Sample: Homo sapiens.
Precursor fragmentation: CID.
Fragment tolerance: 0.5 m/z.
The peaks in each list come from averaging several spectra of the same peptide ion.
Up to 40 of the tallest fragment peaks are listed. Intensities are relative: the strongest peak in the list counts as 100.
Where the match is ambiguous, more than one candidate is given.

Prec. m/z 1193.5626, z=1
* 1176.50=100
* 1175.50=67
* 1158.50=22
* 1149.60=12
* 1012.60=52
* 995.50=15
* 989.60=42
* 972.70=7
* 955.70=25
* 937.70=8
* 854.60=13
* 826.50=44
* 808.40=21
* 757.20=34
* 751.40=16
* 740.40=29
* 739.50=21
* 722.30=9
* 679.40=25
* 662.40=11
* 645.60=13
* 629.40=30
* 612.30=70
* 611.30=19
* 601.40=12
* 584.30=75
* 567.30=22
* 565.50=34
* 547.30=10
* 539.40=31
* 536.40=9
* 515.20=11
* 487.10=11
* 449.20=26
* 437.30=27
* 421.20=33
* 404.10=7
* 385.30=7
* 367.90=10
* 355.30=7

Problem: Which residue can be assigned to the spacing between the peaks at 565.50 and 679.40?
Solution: It works out to 113.90, which fits asparagine (N) (residue mass 114.04).

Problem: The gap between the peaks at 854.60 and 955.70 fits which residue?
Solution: The residue mass of threonine (T) is 101.05, which matches the gap of 101.10.

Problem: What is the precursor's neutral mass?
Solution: 1192.555 Da = 1 × (m/z − 1.00728).

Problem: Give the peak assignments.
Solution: 437.30 y_4, 547.30 y_5-H2O, 565.50 y_5, 601.40 a_5, 611.30 b_5-H2O, 612.30 b_5-NH3, 629.40 b_5, 662.40 y_6-NH3, 679.40 y_6, 739.50 b_6-H2O, 808.40 y_7-H2O, 826.50 y_7 or a_7, 854.60 b_7, 937.70 b_8-H2O, 955.70 b_8, 989.60 y_8, 1012.60 b_9

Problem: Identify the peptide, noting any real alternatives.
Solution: GFYFNKPTGY
Conf.: 99%
Alternatives: none in contention